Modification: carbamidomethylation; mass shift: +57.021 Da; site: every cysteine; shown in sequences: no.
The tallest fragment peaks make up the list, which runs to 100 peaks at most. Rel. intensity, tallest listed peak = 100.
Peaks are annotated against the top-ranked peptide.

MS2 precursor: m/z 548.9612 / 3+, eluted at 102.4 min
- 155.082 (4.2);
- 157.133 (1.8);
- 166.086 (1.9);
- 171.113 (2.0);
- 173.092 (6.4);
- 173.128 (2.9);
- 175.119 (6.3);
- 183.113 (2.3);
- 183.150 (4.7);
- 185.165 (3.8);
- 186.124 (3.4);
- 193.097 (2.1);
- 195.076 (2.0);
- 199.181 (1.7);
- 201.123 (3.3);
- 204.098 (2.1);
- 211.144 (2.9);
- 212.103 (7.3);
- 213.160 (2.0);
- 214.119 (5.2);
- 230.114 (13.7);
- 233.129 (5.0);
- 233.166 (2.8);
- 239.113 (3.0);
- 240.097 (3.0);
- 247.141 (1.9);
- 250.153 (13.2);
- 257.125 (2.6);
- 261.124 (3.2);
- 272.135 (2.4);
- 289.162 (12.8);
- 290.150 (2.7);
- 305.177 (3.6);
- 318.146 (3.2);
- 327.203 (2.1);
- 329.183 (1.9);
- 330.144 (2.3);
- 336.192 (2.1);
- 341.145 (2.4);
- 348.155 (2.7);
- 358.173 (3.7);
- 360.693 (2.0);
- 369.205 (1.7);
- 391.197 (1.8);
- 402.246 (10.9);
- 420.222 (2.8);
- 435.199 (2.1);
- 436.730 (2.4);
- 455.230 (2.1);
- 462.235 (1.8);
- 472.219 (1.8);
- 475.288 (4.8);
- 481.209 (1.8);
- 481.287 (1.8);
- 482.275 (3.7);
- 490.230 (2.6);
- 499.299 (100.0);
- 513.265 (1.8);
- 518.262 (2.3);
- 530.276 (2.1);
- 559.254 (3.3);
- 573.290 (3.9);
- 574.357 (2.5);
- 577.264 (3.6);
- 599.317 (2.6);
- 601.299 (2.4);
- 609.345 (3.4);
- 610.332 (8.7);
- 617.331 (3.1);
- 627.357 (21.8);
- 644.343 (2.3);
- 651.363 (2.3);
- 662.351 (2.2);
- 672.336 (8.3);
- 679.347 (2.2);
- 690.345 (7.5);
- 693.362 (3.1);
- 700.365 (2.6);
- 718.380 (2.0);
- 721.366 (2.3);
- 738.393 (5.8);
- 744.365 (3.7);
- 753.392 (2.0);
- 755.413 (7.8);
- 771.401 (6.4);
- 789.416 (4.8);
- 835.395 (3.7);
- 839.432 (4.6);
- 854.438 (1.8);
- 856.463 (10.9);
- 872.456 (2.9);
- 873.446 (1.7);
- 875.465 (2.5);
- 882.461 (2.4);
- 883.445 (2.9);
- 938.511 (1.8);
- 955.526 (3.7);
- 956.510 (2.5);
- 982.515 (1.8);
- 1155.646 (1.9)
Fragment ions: b2-H2O 155.082 | LG internal 171.113 | b2 173.092 | SL-CO internal 173.128 | y1 175.119 | SL-H2O internal 183.113 | PL-CO internal 183.150 | LV-CO internal 185.165 | SL internal 201.123 | PL internal 211.144 | b3-H2O 212.103 | LV internal 213.160 | b3 230.114 | PY-CO internal 233.129 | y5²⁺ 250.153 | QQ internal 257.125 | PY internal 261.124 | y3-NH3 272.135 | y3 289.162 | GPY internal 318.146 | VTQ internal 329.183 | PYS-H2O internal 330.144 | PYS internal 348.155 | TQQ internal 358.173 | y4 402.246 | y8-NH3²⁺ 420.222 | a5 462.235 | b5-H2O 472.219 | y5-NH3 482.275 | b5 490.230 | y5 499.299 | b6-H2O 559.254 | b6 577.264 | y6-NH3 610.332 | y6 627.357 | a7 662.351 | b7-H2O 672.336 | b7 690.345 | y7-NH3 738.393 | y7 755.413 | b8-H2O 771.401 | b8 789.416 | y8-NH3 839.432 | y8 856.463 | b9-H2O 872.456 | y9-NH3 938.511 | y9 955.526 | y11 1155.646
Best candidate: ATGPYSLVTQQPLGGR (prob. 0.99)
Modified residues: none
Elemental formula: C72H117N21O23
Theoretical neutral mass: 1643.8631 Da
Backbone bonds with an ion: 12 of 15
Source protein: DNA-directed RNA polymerase subunit beta (rpoB, O67762)
Observed mass: 1643.862 Da
Stretches of unproven order: A1-T2, P4-Y5

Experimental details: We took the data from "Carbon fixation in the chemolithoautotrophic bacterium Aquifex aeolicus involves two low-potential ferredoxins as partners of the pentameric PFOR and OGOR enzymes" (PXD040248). The sample was obtained from Aquifex aeolicus. Sample conditions: strain: VF5; material: cells; medium: SME mineral medium with thiosulfate under H2/CO2; time: late exponential phase; extract: total protein extract (5% SDS), S-Trap digestion. Digestion: trypsin. Data were collected with HCD fragmentation on Q Exactive.